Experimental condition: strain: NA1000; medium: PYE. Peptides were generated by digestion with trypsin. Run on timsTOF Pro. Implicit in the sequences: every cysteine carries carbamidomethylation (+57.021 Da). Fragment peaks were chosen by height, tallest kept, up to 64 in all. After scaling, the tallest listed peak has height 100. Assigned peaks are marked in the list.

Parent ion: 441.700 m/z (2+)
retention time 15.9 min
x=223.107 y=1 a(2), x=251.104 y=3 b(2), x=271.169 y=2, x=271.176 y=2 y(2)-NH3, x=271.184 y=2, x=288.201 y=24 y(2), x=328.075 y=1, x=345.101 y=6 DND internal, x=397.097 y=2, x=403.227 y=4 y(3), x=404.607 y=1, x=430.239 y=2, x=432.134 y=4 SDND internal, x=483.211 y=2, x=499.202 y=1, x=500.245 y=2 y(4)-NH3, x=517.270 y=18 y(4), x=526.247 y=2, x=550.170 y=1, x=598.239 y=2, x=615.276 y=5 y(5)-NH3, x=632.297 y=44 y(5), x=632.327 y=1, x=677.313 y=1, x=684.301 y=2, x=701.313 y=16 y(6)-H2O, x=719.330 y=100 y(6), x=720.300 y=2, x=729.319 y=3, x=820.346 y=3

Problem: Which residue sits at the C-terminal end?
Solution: Arginine (R)

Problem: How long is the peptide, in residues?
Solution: 7 amino acid residues.

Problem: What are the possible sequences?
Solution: YSDNDLR
How sure: 99%
Could also be: none in contention